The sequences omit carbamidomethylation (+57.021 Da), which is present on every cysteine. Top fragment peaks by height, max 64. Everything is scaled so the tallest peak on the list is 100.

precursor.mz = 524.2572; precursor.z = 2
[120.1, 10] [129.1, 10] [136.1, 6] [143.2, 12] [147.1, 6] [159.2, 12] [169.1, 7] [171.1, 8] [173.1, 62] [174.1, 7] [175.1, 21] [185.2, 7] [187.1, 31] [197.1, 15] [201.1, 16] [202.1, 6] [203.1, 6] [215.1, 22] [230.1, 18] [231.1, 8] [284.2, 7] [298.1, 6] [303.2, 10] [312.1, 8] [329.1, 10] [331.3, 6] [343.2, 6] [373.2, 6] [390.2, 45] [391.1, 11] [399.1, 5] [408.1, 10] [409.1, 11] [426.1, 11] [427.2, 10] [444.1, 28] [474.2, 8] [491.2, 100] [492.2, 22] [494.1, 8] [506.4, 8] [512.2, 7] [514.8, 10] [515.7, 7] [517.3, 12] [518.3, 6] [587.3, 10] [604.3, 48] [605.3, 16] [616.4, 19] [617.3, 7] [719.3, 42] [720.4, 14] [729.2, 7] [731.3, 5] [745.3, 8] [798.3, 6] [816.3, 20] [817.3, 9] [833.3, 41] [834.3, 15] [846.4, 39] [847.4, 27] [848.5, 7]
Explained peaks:
175.1 → y1
187.1 → a2
197.1 → b2-H2O
215.1 → b2
303.2 → y2
312.1 → b3-NH3
329.1 → b3
373.2 → y3-NH3
390.2 → y3
391.1 → y3 M+1
426.1 → b4-H2O
444.1 → b4
474.2 → y4-NH3
491.2 → y4
492.2 → y4 M+1
587.3 → y5-NH3
604.3 → y5
605.3 → y5 M+1
719.3 → y6
720.4 → y6 M+1
745.3 → b7
816.3 → y7-NH3
817.3 → y7-NH3 M+1
833.3 → y7
834.3 → y7 M+1
Best candidate: (fo)-SVNDLTSQR [more likely than not, 70%]; else S(fo)VNDLTSQR [less likely, 15%]
Localization is not certain.
Protein: Myosin-7 (MYH7, P12883); Species: Homo sapiens; Neutral mass: 1046.500 Da

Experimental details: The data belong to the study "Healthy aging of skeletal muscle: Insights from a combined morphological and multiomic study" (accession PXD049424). The sample under study is from Homo sapiens. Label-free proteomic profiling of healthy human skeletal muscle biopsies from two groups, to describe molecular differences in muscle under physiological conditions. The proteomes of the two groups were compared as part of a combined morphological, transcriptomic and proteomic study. Experimental condition: material: skeletal muscle biopsy; clinical group: healthy (no neuromuscular disorder); extract: whole tissue protein lysate, tryptic digest. The enzyme used for digestion was trypsin. The mass spectrometer used was Orbitrap Fusion Lumos, with HCD as the fragmentation method. MS2 resolution: low (0.5 m/z tolerance).